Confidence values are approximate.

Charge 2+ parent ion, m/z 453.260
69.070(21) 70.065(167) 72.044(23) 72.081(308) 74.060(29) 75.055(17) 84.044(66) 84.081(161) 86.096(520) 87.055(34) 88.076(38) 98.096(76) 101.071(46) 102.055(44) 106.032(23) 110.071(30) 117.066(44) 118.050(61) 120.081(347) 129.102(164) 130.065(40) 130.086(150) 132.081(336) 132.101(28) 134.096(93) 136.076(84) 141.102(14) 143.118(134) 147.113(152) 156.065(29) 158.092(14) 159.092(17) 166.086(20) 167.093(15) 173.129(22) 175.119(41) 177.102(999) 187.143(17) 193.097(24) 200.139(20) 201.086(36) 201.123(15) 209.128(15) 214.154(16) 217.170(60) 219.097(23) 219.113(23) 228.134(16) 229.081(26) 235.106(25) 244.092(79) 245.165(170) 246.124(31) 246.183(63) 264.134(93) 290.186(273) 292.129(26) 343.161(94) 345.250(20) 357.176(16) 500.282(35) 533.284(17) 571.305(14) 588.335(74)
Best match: [+57.0215]-FINEVVK
Certainty: 0.50
Lower-ranked matches: none found
Fragment ions: 72.081 is imm V, 84.044 is imm E-H2O, 84.081 is imm K-NH3, 86.096 is imm L/I, 87.055 is imm N, 102.055 is imm E, 120.081 is imm F, 129.102 is y1-H2O, 130.086 is y1-NH3, 147.113 is y1, 177.102 is a1, 200.139 is internal IN-CO, 228.134 is internal IN, 244.092 is internal NE, 246.183 is y2, 290.186 is a2, 343.161 is internal NEV, 345.250 is y3, 357.176 is internal INE, 571.305 is y5-NH3, 588.335 is y5

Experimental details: Runs compare knockout and wild-type samples across two acquisition batches. The later batch pairs liver and lung samples from individual knockout and wild-type animals; the earlier batch splits samples into H and L groups. Sample details: genotype: wild type. Protein cleavage by trypsin. Fragmentation | HCD.